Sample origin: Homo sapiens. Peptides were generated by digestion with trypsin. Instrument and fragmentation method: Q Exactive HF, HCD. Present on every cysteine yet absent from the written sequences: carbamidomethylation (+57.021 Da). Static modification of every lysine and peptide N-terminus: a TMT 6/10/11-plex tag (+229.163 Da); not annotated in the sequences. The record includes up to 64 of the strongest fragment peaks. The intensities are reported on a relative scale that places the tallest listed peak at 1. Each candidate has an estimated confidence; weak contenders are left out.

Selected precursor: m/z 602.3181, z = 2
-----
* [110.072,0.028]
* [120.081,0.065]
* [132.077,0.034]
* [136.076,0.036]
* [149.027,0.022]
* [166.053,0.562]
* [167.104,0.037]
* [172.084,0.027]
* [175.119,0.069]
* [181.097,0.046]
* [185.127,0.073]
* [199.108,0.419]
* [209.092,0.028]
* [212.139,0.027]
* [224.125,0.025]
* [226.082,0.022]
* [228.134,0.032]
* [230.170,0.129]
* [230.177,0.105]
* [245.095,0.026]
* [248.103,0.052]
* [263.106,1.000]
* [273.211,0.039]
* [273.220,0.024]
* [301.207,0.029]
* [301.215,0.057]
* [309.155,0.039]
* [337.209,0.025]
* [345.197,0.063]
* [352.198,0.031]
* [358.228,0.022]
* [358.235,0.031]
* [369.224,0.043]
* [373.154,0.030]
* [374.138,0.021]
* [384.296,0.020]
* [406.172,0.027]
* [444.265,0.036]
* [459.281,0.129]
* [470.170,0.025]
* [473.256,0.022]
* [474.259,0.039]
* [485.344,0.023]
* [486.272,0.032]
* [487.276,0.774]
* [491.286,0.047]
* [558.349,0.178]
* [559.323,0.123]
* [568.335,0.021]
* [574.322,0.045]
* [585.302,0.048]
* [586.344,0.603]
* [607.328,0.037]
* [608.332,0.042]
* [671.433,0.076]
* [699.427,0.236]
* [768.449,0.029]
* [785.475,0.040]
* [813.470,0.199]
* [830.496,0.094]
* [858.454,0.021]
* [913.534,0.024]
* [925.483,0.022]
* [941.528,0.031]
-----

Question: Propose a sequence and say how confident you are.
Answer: AGEVINQPM[Oxidation], probability 99%

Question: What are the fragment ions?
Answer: {"166.053": "y(1)", "199.108": "y(2)-CH4SO", "228.134": "int(IN)", "230.170": "cleaved tag", "245.095": "y(2)-H2O", "263.106": "y(2)", "273.211": "a(1)", "301.207": "b(1)", "358.228": "b(2)", "373.154": "y(3)-H2O", "374.138": "y(3)-NH3", "459.281": "a(3)", "487.276": "b(3)", "558.349": "a(4)", "568.335": "b(4)-H2O", "586.344": "b(4)", "671.433": "a(5)", "699.427": "b(5)", "785.475": "a(6)", "813.470": "b(6)", "913.534": "a(7)", "941.528": "b(7)"}

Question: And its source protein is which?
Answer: Vinculin (VCL, P18206), residues 890 to 898.

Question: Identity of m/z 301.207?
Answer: m/z 301.207 is identified as b(1), representing the first residue (A), charge 1+.